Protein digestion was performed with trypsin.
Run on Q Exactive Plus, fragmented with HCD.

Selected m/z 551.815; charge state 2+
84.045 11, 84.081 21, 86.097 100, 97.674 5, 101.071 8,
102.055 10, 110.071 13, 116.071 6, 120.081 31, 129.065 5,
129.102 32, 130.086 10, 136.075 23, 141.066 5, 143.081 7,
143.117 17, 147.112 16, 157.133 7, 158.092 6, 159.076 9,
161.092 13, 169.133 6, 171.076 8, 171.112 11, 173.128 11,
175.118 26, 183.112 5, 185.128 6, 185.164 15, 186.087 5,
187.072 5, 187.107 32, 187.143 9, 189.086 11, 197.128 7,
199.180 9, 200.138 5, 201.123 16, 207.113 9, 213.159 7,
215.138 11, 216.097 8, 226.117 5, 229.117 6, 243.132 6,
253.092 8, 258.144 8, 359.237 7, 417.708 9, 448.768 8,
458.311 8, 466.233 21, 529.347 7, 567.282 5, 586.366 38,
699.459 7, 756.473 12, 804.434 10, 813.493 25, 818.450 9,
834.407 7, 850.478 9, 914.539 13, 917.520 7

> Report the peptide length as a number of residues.
Residue count: 12.

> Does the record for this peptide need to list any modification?
No modifications to list.

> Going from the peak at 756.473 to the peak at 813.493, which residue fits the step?
The gap equals 57.020 and corresponds to glycine (G), which has a residue mass of 57.021.

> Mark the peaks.
86.097 [L/I immonium], 158.092 [y1-NH3], 161.092 [a2], 171.076 [b2-H2O], 175.118 [y1], 189.086 [b2], 216.097 [int. TGG], 359.237 [y3], 448.768 [y10-H2O^2+], 458.311 [y4], 529.347 [y5], 586.366 [y6], 699.459 [y7], 756.473 [y8], 813.493 [y9], 914.539 [y10]

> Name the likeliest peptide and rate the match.
TSTGGLGAVALR, probability 0.99

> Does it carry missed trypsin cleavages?
Missed sites: 0.

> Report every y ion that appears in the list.
y1, y3, y4, y5, y6, y7, y8, y9 and y10.

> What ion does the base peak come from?
The ion L/I immonium gives the peak at m/z 86.097; it corresponds to the immonium ion of leucine or isoleucine.

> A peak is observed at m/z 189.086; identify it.
m/z 189.086: b2, the first 2 residues (TS), charge 1+.